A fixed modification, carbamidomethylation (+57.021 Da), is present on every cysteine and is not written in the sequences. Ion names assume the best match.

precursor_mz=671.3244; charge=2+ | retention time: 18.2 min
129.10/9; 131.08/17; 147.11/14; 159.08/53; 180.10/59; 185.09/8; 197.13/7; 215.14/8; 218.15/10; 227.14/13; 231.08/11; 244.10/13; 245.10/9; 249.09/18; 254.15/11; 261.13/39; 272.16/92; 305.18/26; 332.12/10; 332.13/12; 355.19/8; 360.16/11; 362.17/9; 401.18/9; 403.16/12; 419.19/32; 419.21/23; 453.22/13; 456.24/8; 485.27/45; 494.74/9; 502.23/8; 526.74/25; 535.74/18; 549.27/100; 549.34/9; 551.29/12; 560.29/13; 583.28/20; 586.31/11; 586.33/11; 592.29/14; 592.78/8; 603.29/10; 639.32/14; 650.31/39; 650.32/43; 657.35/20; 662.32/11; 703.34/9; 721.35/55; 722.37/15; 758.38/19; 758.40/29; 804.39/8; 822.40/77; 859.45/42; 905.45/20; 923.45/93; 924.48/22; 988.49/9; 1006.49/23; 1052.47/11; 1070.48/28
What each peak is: 147.11: y1 +K, 218.15: y2 +A, 305.18: y3 +S, 549.27: y5 +PM(ox), 650.32: y6 +T, 721.35: y7 +A, 822.40: y8 +T, 923.45: y9 +T, 1070.48: y10 +M(ox), 535.74: y10²⁺, 592.29: y11²⁺ +L, 159.08: b2 +SA, 272.16: b3 +L, 419.19: b4 +M(ox), 129.10: y1-H2O, 485.27: y5-CH4SO, 586.31: y6-CH4SO, 657.35: y7-CH4SO, 703.34: y7-H2O, 758.40: y8-CH4SO, 804.39: y8-H2O, 859.45: y9-CH4SO, 905.45: y9-H2O, 453.22: y9-H2O²⁺, 1006.49: y10-CH4SO, 1052.47: y10-H2O, 526.74: y10-H2O²⁺, 560.29: y11-CH4SO²⁺, 583.28: y11-H2O²⁺, 254.15: b3-H2O, 355.19: b4-CH4SO, 401.18: b4-H2O, 456.24: b5-CH4SO, 502.23: b5-H2O, 603.29: b6-H2O, 131.08: a2, 639.32: precursor-CH4SO²⁺, 662.32: precursor-H2O²⁺, 231.08: M(ox)T-H2O internal, 245.10: PM(ox) internal, 249.09: M(ox)T internal, 261.13: LM(ox) internal, 332.13: PM(ox)S internal, 362.17: LM(ox)T internal, 403.16: PM(ox)SA internal, 592.78: y11²⁺ M+1
Plausible peptides:
1. SALM(ox)TTATPM(ox)SAK | firm, 99%
Modifications: oxidation on M4 and oxidation on M10
Monoisotopic mass: 1340.6316 Da
Precursor error: +2.0 ppm
Share of listed intensity explained: 80%
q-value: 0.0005
Observed mass: 1340.634 Da
Stretches of unproven order: S1-A2, P9-M10

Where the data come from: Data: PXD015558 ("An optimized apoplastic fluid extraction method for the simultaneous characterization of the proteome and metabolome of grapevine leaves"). The sample derives from Vitis vinifera. Conditions of this sample: material: leaf apoplastic fluid; extract: apoplastic proteins, methanol/ammonium acetate precipitated, in-gel trypsin digest. Proteins were subjected to digestion with trypsin. Mass spectrometer used: TripleTOF 6600.